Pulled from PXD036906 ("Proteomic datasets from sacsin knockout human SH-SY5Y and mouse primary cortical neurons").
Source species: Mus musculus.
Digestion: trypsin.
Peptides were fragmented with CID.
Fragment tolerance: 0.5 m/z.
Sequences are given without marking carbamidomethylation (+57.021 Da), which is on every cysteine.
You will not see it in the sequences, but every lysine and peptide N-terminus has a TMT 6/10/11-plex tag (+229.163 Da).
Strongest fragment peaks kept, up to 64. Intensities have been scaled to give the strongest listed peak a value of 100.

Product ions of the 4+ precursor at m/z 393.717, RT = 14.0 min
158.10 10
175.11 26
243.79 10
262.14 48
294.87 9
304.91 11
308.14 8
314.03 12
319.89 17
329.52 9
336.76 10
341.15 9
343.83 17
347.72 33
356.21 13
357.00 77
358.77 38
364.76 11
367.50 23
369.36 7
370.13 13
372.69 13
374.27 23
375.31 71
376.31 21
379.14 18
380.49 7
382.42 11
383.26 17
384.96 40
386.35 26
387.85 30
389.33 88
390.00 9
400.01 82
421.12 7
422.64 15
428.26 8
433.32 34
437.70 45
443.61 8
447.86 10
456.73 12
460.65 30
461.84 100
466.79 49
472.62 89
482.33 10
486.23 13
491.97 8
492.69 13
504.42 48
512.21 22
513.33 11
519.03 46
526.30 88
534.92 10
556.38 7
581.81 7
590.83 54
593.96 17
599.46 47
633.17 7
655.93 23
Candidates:
  RGERPGGEELSR (confident)
Monoisotopic mass: 1570.8379 Da
Share of listed intensity explained: 31%
Taxon: Mus musculus
Observed mass: 1570.839 Da
Residues the ladder does not order: G2-R4
Labelled peaks: 175.11 y1, 262.14 y2, 364.76 b4²⁺, 374.27 y7²⁺, 375.31 y3, 376.31 y3+i, 386.35 b1, 389.33 prec-H2O⁴⁺, 466.79 b11³⁺, 491.97 y9-H2O²⁺, 504.42 y4, 534.92 b8²⁺, 556.38 y10-H2O²⁺, 593.96 y11²⁺, 599.46 b9²⁺, 633.17 y5, 655.93 b10²⁺